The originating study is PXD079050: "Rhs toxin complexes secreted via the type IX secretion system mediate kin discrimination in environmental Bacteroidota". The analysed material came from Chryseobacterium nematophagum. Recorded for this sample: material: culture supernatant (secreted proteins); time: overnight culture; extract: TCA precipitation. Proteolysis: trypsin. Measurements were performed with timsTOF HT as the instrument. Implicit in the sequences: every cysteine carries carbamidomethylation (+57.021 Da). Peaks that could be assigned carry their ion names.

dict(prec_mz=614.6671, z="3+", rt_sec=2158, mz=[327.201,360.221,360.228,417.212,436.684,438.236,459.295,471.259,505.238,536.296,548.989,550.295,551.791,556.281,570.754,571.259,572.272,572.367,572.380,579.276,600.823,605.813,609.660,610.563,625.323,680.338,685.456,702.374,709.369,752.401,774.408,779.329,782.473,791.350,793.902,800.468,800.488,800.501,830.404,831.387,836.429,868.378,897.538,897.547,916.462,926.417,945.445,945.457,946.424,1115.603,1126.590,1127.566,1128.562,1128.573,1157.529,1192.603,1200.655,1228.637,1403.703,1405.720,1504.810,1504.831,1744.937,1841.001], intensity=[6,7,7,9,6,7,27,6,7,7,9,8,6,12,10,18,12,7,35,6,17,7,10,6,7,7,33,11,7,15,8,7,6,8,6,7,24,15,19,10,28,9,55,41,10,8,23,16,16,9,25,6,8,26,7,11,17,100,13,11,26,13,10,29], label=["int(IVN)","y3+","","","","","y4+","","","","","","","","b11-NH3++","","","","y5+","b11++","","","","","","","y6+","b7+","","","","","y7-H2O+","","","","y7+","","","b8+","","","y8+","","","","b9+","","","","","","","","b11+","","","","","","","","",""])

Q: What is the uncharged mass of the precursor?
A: 1840.979 Da [(m/z − 1.00728) × 3].

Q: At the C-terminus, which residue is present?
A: Residue: lysine (K).

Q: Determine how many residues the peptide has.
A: Peptide length = 17 residues.

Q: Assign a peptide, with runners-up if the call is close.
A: MKGLQSGENPDLIVNVK (confidence 99%)

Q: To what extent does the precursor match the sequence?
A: Expected m/z 614.6645; deviation +4.2 ppm.